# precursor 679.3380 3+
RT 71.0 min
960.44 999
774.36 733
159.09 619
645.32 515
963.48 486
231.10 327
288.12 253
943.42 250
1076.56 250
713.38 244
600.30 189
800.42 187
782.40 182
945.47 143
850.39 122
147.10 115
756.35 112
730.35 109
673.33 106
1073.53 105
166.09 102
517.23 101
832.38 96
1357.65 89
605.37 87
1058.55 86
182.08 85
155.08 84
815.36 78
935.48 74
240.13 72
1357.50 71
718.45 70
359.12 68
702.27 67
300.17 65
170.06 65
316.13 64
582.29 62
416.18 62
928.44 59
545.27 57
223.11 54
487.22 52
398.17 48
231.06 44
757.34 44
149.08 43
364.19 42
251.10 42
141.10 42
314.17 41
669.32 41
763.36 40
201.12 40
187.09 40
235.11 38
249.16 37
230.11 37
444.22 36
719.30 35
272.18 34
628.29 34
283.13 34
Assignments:
231.10,y2
288.12,y3
416.18,y4
517.23,y5
645.32,y6
774.36,y7
960.44,y8
1073.53,y9
231.06,b2
359.12,b3
487.22,b4
600.30,b5
713.38,b6
800.42,b7
963.48,b8
1076.56,b9
398.17,y4-H2O
628.29,y6-NH3
756.35,y7-H2O
757.34,y7-NH3
943.42,y8-NH3
235.11,b4-H2O²⁺
582.29,b5-H2O
782.40,b7-H2O
945.47,b8-H2O
1058.55,b9-H2O
935.48,a8
673.33,p-H2O³⁺
155.08,int GP
201.12,int IS
223.11,int SY-CO
230.11,int TQ
251.10,int SY
272.18,int LW-CO
300.17,int LW
316.13,int WE
364.19,int ISY
444.22,int WEK
545.27,int WEKT
159.09,imm(W)
Candidates, best first: {"DDQKIISYLWEKTQGPD": "near certain, 99%"}
Monoisotopic mass: 2034.9898 Da
Matched intensity: 81%
Cleavages seen: 14 of 16
Source protein: Dyslexia-associated protein KIAA0319-like protein (KIAA0319L, Q8IZA0)
Location: 625-641
Precursor neutral mass: 2034.992 Da
Order not shown by the fragments: P16-D17

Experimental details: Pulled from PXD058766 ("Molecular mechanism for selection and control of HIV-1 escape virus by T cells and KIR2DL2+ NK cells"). Organisms in this study: Homo sapiens and Human immunodeficiency virus 1. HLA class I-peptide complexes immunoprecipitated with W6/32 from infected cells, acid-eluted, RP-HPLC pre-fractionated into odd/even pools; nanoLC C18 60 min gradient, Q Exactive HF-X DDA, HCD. Sample details: strain: CD4.221-C*12:02; material: B lymphoblastoid cells; treatment: HIV-1 NL4-3 PolV472A infection; genotype: virus Pol V472A mutant; time: 3 days post infection; extract: HLA class I peptides (W6/32 immunoprecipitation); fraction: even fraction pool. The samples were not digested with a protease.